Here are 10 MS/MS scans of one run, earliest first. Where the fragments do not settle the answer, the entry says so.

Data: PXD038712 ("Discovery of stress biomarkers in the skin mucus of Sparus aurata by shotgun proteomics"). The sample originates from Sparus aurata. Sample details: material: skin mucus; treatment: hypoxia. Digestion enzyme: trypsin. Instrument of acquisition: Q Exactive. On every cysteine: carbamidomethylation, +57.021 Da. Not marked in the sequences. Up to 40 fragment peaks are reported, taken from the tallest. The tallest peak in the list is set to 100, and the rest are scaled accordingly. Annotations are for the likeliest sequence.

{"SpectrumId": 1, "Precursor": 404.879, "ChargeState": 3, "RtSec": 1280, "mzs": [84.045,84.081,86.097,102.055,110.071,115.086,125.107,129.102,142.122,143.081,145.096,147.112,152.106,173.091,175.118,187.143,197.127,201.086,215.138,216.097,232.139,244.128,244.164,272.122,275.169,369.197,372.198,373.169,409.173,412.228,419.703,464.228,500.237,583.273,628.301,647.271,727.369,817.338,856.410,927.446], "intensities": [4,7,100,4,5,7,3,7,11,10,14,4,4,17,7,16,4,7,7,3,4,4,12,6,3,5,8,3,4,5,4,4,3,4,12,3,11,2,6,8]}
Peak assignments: y1 +K at 147.112 | y2 +Q at 275.169 | y3 +H at 412.228 | y5 +SE at 628.301 | y6 +V at 727.369 | y7 +E at 856.410 | y8 +A at 927.446 | y8++ at 464.228 | b2 +IT at 215.138 | y1-H2O at 129.102 | y7-H2O++ at 419.703 | b2-H2O at 197.127 | a2 at 187.143 | int AA-CO at 115.086 | int AA at 143.081 | int TA-CO at 145.096 | int TA at 173.091 | int AE at 201.086 | int TAA at 244.128 | int AAE at 272.122 | int TAAE at 373.169 | imm E-H2O at 84.045 | imm K-NH3 at 84.081 | imm L/I at 86.097 | imm E at 102.055 | imm H at 110.071
Call: ITAAEVSEHQK
P(correct): 99%
Competing matches: none close

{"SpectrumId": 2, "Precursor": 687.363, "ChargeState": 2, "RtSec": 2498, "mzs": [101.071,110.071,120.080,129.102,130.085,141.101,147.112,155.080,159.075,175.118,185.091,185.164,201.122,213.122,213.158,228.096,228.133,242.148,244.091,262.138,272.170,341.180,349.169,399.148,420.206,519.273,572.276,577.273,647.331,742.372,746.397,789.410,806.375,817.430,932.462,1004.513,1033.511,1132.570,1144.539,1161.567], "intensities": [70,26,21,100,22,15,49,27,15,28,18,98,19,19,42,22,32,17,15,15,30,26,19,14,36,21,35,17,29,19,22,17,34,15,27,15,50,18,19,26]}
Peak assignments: y1 +K at 147.112 | y2 +D at 262.138 | y3 +S at 349.169 | y4 +A at 420.206 | y5 +V at 519.273 | y6 +Q at 647.331 | y7 +V at 746.397 | y8 +A at 817.430 | y9 +D at 932.462 | y10 +T at 1033.511 | y11 +Q at 1161.567 | b2 +LV at 213.158 | y1-H2O at 129.102 | y1-NH3 at 130.085 | y11-NH3 at 1144.539 | y11-H2O++ at 572.276 | a2 at 185.164 | int AS at 159.075 | int VQ at 228.133 | imm Q at 101.071
Call: LVQTDAVQVASDK
P(correct): 90%
Competing matches: none close

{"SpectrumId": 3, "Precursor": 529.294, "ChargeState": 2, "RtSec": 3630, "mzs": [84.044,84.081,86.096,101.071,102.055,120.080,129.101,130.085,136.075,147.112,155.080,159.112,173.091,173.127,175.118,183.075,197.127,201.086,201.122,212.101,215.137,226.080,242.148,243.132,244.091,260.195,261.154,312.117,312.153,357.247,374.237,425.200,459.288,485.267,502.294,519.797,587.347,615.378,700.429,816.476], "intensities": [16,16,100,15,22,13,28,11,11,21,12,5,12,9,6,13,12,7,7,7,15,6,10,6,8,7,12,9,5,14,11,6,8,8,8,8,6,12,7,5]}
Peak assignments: y1 +K at 147.112 | y2 +N at 261.154 | y3 +I at 374.237 | y4 +Q at 502.294 | y5 +L at 615.378 | b2 +EA at 201.086 | y1-H2O at 129.101 | y1-NH3 at 130.085 | y4-NH3 at 485.267 | b2-H2O at 183.075 | b3-H2O at 312.117 | b4-H2O at 425.200 | a1 at 102.055 | a2 at 173.091 | int EL-CO at 215.137 | int LQ at 242.148 | int EL at 243.132 | imm E-H2O at 84.044 | imm K-NH3 at 84.081 | imm L/I at 86.096 | imm Q at 101.071
Call: EAELLQINK
P(correct): 90%
Competing matches: none close

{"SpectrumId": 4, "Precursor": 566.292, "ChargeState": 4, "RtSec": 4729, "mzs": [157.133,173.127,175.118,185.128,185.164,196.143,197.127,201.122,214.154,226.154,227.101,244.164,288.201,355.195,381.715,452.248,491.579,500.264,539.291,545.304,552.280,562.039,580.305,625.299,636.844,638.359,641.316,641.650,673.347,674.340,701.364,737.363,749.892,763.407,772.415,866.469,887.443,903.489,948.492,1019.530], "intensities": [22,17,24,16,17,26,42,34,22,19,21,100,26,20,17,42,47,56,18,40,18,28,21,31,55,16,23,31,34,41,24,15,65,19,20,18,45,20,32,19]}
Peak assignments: y2 +PK at 244.164 | y6 at 673.347 | y7 +V at 772.415 | y8 +D at 887.443 | y17+++ at 641.316 | y18+++ +V at 674.340 | y2-H2O at 226.154 | y3-H2O at 355.195 | b7-NH3 at 763.407 | b7-H2O++ at 381.715 | b10-H2O++ at 545.304 | b13-NH3++ at 737.363 | a2 at 214.154 | p-NH3++++ at 562.039 | y17+++ isotope at 641.650
Call: QLVARPDVVEMHDVTAQEPK
P(correct): 90%
Competing matches: none close

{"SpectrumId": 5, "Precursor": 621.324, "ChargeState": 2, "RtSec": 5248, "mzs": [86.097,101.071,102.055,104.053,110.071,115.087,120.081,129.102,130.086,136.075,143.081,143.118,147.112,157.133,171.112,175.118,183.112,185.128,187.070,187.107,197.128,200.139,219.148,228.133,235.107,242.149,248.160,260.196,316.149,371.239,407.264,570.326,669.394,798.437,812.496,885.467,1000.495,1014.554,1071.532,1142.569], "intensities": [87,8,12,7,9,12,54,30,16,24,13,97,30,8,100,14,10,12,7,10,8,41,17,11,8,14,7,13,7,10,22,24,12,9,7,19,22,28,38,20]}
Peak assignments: y1 +K at 147.112 | y2 +L at 260.196 | y3 +F at 407.264 | y4 +Y at 570.326 | y5 +V at 669.394 | y6 +E at 798.437 | y7 +S at 885.467 | y8 +D at 1000.495 | y9 +A at 1071.532 | y10 +A at 1142.569 | b2 +VA at 171.112 | b3 +A at 242.149 | y1-H2O at 129.102 | y1-NH3 at 130.086 | a2 at 143.118 | int AA-CO at 115.087 | int AA at 143.081 | int AD at 187.070 | int SEV at 316.149 | imm L/I at 86.097 | imm E at 102.055 | imm F at 120.081 | imm Y at 136.075
Call: VAADSEVYFLK
P(correct): 99%
Competing matches: none close

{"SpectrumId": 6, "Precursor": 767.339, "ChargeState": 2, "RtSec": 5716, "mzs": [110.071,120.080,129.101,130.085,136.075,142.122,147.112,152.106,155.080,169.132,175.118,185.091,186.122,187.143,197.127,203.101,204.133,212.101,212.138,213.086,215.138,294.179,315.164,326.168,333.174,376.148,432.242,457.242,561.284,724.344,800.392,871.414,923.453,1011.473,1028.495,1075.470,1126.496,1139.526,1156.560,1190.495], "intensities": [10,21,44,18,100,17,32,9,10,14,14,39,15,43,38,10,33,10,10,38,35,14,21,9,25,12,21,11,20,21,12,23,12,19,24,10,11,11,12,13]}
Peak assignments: y1 +K at 147.112 | y2 +G at 204.133 | y3 +E at 333.174 | y4 +V at 432.242 | y5 +E at 561.284 | y6 +Y at 724.344 | y7 +F at 871.414 | y9 +GM[Oxidation] at 1075.470 | y10 +D at 1190.495 | b2 +LT at 215.138 | y1-H2O at 129.101 | y1-NH3 at 130.085 | y2-H2O at 186.122 | y3-H2O at 315.164 | y9-CH4SO at 1011.473 | y10-CH4SO at 1126.496 | b2-H2O at 197.127 | b3-H2O at 326.168 | a2 at 187.143 | imm F at 120.080 | imm Y at 136.075
Call: LTEDGM[Oxidation]FYEVEGK
P(correct): 99%
Competing matches: none close
Probably co-isolated: DPYQDINTQYFK, 2+, precursor 766.36. Ions: b2 at 213.086 | y2 at 294.179 | b3 at 376.148 | y3 at 457.242 | y6 at 800.392 | y8 at 1028.495 | y9 at 1156.560

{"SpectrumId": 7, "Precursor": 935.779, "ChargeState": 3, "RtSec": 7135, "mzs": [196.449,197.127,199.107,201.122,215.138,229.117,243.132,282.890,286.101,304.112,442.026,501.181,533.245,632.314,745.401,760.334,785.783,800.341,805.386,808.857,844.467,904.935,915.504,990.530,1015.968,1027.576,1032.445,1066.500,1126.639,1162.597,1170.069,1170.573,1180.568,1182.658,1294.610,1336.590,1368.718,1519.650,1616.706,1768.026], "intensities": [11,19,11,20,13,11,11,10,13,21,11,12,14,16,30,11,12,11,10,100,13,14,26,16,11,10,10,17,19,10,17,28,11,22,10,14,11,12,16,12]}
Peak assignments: y9 at 1032.445 | y13 at 1519.650 | y13++ at 760.334 | y14 +P at 1616.706 | y14++ at 808.857 | b2 +VT at 201.122 | y14-NH3++ at 800.341
Call: VTVTFNVNNSIPPNFEDEAEQGQQK
P(correct): 60%
Competing matches: none close

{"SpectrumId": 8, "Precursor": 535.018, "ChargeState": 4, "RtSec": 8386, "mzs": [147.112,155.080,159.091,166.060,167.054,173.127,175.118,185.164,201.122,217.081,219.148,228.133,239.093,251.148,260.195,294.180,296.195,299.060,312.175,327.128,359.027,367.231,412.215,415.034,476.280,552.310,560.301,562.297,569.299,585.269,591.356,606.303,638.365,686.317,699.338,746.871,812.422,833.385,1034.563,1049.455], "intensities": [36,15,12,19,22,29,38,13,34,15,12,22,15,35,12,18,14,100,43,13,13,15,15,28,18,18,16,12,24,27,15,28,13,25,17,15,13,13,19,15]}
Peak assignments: y1 +R at 175.118 | y2 +H at 312.175 | y5 +SAD at 585.269 | y6 +T at 686.317 | y7 +F at 833.385 | y9 +SE at 1049.455 | b2 +IS at 201.122 | a2 at 173.127
Call: ISPSKFESVLSEFTSADHR
P(correct): 90%
Competing matches: none close

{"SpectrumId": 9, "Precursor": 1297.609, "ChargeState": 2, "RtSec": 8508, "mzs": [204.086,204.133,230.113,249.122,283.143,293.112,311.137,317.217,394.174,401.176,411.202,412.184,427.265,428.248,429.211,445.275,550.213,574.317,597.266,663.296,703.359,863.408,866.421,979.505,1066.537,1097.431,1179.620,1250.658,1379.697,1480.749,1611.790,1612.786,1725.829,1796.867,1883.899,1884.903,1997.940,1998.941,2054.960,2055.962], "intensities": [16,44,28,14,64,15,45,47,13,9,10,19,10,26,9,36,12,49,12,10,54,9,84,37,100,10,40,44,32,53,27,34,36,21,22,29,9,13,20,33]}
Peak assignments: y2 +GK at 204.133 | y3 +L at 317.217 | y4 +Q at 445.275 | y5 +E at 574.317 | y6 +E at 703.359 | y7 +Y at 866.421 | y8 +L at 979.505 | y9 +S at 1066.537 | y10 +L at 1179.620 | y11 +A at 1250.658 | y12 +E at 1379.697 | y13 +T at 1480.749 | y14 +M at 1611.790 | y15 +N at 1725.829 | y16 +A at 1796.867 | y17 +S at 1883.899 | y18 +N at 1997.940 | y19 +G at 2054.960 | b2 +YF at 311.137 | b3 +T at 412.184 | b5 +QG at 597.266 | y4-H2O at 427.265 | y4-NH3 at 428.248 | b3-H2O at 394.174 | b10-NH3 at 1097.431 | a2 at 283.143 | int TQ at 230.113 | int FT at 249.122 | int YE at 293.112 | int TQGN at 401.176 | int YEEQ at 550.213 | y14 isotope at 1612.786 | y17 isotope at 1884.903 | y18 isotope at 1998.941 | y19 isotope at 2055.962
Call: YFTQGNSANMTEALSLYEEQLGK
P(correct): 99%
Competing matches: none close

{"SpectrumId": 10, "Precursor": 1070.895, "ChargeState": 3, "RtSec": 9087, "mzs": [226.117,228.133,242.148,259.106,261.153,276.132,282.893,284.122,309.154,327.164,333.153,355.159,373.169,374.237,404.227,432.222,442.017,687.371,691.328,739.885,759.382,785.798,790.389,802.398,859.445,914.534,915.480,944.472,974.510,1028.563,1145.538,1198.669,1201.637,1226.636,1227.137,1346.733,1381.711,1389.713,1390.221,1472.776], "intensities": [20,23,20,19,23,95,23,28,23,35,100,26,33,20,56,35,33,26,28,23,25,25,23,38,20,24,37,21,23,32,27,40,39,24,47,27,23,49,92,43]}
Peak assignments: y6 at 691.328 | y7 +V at 790.389 | y9 +AL at 974.510 | y11 +NL at 1201.637 | y14 +GTL at 1472.776 | b13++ at 739.885
Call: [Gln->pyro-Glu]-QQLVKPEMNTLNVM[Oxidation]LGTLNLALVAEQESK
P(correct): 55%
Competing matches: [Gln->pyro-Glu]-QQLVKPEM[Oxidation]NTLNVMLGTLNLALVAEQESK 5%
The site of the modification is ambiguous.